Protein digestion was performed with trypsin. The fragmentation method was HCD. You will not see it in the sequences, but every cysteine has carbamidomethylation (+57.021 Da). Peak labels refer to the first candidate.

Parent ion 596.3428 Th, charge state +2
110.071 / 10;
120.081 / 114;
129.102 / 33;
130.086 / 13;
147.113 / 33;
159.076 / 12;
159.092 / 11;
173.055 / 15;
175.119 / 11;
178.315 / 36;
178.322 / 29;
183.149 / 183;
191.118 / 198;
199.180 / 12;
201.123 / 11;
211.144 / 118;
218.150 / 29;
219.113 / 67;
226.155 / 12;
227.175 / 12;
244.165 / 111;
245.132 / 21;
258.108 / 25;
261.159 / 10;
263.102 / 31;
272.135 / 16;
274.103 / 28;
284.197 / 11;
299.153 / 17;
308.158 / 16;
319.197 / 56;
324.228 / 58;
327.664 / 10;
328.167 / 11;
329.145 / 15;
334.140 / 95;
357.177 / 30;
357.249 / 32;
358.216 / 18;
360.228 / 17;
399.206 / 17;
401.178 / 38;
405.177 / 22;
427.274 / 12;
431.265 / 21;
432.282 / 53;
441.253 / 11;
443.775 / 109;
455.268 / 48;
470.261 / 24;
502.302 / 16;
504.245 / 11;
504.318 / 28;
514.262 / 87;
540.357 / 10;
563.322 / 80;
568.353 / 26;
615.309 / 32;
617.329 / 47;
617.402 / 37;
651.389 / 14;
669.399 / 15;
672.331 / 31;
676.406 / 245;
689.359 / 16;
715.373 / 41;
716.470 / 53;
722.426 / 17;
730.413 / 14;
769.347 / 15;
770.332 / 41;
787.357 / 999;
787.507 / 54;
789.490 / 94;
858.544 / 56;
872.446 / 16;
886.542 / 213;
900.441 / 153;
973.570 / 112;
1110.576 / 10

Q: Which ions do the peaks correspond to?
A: [(147.11, "y1 +K"), (244.17, "y2 +P"), (357.25, "y3 +L"), (504.32, "y4 +F"), (617.40, "y5 +I"), (716.47, "y6 +V"), (787.51, "y7 +A"), (858.54, "y8 +A"), (973.57, "y9 +D"), (219.11, "b2 +AF"), (334.14, "b3 +D"), (405.18, "b4 +A"), (129.10, "y1-H2O"), (130.09, "y1-NH3"), (226.16, "y2-H2O"), (191.12, "a2"), (258.11, "DAA internal"), (284.20, "AVI internal"), (357.18, "DAAV internal"), (360.23, "VIF internal"), (431.27, "AVIF internal"), (120.08, "Imm-F")]

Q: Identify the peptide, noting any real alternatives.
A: AFDAAVIFLPK
Confidence: firm, 98%
Not ruled out: none
Another precursor seems to contribute: RDELTGDIPIIMLTAK (3+), giving y2 218.15, b2 272.14, y3 319.20, b3 401.18, y4 432.28, b4 514.26, y5 563.32, b5 615.31, b6 672.33, y6 676.41, b7 787.36, y7 789.49, y8 886.54, b8 900.44, b10 1110.58